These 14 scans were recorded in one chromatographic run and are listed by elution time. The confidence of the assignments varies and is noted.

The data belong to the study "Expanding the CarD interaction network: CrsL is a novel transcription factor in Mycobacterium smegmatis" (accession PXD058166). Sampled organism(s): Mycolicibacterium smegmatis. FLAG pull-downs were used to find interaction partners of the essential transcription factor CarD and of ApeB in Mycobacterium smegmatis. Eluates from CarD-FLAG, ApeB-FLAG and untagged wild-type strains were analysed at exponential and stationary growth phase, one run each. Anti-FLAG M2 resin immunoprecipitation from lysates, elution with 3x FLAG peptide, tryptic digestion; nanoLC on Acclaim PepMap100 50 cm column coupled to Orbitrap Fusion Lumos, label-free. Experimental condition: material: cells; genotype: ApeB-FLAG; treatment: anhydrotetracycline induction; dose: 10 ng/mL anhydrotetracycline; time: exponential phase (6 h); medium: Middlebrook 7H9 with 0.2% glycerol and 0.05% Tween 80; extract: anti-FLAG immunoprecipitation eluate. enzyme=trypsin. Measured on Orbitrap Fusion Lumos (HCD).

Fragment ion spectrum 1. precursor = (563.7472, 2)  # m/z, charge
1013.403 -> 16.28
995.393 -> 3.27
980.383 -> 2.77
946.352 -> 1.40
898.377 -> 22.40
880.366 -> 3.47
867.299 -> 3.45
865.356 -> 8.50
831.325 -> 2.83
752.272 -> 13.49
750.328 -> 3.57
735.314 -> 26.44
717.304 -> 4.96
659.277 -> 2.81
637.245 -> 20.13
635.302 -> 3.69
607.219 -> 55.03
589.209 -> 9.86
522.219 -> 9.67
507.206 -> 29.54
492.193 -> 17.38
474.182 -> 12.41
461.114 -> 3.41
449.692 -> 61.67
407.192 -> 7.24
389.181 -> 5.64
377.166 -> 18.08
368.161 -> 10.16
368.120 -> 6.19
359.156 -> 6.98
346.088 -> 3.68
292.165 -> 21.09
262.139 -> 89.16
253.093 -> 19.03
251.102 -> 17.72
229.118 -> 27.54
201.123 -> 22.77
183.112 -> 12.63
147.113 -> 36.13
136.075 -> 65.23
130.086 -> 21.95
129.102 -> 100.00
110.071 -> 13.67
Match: no confident match

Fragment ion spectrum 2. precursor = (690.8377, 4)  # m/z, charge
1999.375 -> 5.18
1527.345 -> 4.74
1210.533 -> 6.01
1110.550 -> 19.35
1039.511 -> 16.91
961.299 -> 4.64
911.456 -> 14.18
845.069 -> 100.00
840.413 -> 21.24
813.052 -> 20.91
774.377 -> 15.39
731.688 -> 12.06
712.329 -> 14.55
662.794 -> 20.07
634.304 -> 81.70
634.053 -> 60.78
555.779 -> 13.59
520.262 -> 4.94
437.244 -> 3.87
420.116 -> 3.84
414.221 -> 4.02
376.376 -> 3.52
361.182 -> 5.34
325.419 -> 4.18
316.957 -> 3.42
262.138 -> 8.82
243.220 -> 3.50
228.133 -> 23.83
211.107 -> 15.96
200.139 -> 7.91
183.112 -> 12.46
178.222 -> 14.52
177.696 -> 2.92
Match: no peptide assigned

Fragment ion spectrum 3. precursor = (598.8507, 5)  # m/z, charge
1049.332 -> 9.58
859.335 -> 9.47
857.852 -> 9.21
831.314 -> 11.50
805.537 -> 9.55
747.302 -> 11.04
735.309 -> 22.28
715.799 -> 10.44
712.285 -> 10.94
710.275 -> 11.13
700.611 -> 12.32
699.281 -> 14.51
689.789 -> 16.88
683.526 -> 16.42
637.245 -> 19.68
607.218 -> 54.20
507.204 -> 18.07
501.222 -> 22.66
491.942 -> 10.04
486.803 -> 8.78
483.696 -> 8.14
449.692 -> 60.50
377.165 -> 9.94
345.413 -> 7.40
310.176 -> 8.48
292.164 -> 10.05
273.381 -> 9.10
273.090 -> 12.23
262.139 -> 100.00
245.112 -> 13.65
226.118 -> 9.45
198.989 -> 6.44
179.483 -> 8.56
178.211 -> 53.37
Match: no reliable match

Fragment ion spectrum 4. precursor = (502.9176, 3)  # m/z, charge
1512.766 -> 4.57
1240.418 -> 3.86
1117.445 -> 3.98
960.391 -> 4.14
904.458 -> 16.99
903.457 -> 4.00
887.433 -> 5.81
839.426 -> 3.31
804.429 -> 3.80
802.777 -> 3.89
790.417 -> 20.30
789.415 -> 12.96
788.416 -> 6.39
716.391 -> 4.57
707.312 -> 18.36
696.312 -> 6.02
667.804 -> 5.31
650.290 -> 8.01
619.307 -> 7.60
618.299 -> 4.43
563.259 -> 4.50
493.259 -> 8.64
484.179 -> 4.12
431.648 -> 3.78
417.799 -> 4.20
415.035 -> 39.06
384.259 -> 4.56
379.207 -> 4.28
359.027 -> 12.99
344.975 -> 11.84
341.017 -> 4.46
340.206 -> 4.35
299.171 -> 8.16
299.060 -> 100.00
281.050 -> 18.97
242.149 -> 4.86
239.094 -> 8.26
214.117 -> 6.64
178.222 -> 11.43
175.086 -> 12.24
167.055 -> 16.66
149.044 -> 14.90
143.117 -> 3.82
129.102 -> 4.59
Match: no reliable match

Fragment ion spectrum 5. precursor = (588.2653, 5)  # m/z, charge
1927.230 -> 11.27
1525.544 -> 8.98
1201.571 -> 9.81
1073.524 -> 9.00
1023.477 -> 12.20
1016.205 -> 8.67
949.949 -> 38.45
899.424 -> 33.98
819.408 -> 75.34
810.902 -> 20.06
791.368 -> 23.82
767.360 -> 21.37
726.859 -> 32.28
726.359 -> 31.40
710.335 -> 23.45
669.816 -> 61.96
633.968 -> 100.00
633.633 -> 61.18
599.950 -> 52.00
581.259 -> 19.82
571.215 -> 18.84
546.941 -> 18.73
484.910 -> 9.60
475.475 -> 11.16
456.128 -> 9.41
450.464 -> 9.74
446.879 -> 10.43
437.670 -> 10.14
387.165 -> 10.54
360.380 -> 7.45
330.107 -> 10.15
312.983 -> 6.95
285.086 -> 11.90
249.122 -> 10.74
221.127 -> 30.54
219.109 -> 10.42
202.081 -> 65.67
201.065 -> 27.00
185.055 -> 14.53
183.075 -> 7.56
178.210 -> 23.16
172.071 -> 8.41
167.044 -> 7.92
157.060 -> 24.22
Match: no reliable match

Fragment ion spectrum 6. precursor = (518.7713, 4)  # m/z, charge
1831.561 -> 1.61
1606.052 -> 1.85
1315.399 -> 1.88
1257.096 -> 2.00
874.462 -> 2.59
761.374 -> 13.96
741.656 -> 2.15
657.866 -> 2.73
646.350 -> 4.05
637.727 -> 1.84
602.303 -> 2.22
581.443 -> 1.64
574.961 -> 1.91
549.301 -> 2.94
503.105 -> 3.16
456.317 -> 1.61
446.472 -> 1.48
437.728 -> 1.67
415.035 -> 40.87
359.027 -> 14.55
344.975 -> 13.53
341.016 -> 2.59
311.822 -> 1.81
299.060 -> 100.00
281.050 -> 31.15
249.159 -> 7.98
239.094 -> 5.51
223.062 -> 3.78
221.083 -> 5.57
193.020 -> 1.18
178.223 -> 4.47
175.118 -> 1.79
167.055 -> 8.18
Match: unidentified

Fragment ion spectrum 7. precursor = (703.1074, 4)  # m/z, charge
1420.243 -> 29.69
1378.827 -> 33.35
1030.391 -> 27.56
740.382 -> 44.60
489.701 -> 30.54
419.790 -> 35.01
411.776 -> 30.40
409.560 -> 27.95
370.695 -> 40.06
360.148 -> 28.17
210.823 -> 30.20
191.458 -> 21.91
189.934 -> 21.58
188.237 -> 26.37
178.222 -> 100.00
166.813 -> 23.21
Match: no reliable match

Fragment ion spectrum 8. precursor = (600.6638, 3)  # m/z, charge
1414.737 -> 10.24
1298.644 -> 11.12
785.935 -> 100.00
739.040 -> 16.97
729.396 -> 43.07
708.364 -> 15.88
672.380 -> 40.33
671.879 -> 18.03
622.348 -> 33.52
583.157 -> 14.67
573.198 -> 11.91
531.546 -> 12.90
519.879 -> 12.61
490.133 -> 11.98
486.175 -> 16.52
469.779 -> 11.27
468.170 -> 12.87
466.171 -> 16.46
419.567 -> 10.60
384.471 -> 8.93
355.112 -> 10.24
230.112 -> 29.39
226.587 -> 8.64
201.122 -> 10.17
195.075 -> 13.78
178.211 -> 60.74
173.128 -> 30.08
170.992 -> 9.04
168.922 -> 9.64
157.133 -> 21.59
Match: TQLDVGPVTNRLPAYR (90%)
PTMs: none
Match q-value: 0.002
Ion assignments:
1414.737 -> 10.24 <?>
1298.644 -> 11.12 <?>
785.935 -> 100.00 <y14++>
739.040 -> 16.97 <?>
729.396 -> 43.07 <y13++>
708.364 -> 15.88 <?>
672.380 -> 40.33 <?>
671.879 -> 18.03 <y12++>
622.348 -> 33.52 <y11++>
583.157 -> 14.67 <?>
573.198 -> 11.91 <?>
531.546 -> 12.90 <?>
519.879 -> 12.61 <?>
490.133 -> 11.98 <?>
486.175 -> 16.52 <?>
469.779 -> 11.27 <?>
468.170 -> 12.87 <?>
466.171 -> 16.46 <?>
419.567 -> 10.60 <?>
384.471 -> 8.93 <?>
355.112 -> 10.24 <?>
230.112 -> 29.39 <b2+>
226.587 -> 8.64 <?>
201.122 -> 10.17 <?>
195.075 -> 13.78 <?>
178.211 -> 60.74 <?>
173.128 -> 30.08 <?>
170.992 -> 9.04 <?>
168.922 -> 9.64 <?>
157.133 -> 21.59 <?>

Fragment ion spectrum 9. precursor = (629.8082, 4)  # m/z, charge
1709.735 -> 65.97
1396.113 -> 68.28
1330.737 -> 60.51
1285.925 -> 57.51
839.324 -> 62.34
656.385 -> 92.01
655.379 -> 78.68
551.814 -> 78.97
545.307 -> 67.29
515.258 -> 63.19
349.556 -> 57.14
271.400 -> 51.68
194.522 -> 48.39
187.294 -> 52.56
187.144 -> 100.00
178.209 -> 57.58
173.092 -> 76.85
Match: no confident match

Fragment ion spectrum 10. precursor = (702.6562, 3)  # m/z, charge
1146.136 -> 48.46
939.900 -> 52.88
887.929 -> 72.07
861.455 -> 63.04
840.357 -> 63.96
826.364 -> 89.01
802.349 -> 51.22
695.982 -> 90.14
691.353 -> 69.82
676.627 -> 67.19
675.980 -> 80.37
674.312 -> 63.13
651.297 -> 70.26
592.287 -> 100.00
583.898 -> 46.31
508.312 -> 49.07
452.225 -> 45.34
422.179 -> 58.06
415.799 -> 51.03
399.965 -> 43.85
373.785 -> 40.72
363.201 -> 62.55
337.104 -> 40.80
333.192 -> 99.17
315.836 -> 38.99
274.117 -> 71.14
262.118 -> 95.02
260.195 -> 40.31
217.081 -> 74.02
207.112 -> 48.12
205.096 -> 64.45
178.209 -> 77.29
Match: unassigned

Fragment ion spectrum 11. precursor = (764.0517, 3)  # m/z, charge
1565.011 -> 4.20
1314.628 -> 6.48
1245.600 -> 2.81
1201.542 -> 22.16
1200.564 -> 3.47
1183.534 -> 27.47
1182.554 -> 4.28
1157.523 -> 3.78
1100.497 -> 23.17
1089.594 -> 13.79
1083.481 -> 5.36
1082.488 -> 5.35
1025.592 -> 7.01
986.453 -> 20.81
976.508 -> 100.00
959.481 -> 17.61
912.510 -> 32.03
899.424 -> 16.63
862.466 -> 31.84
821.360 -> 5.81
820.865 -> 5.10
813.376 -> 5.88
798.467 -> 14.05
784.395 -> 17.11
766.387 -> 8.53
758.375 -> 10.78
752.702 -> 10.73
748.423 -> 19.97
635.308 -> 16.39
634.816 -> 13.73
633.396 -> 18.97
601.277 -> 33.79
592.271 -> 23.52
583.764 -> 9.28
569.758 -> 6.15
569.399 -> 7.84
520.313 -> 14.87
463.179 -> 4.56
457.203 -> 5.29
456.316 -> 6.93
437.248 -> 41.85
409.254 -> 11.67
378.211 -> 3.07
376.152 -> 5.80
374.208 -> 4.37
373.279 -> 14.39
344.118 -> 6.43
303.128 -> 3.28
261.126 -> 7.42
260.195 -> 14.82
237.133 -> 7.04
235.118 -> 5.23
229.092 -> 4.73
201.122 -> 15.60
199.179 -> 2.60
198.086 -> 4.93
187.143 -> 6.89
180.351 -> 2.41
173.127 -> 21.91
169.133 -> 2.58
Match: no reliable match

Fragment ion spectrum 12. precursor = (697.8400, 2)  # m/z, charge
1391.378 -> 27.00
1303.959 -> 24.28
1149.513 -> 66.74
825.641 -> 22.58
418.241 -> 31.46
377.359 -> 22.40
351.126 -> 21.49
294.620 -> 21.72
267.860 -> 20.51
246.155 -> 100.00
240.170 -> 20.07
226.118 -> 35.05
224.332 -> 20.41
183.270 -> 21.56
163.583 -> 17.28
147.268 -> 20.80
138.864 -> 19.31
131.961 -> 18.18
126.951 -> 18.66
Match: no reliable match

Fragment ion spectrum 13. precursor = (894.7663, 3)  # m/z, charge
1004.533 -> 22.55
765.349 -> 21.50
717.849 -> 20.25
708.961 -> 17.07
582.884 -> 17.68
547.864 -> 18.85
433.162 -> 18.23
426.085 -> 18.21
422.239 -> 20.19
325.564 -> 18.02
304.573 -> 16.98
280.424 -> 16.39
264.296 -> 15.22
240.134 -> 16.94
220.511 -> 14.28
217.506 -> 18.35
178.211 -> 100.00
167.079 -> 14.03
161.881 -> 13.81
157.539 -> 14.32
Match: not identified

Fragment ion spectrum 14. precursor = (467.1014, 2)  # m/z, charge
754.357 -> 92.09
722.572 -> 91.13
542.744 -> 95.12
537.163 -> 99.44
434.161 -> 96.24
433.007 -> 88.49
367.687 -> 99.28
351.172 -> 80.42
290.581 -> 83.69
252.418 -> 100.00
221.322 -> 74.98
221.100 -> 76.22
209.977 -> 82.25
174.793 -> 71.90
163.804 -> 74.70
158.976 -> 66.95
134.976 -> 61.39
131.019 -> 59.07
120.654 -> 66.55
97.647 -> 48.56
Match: not identified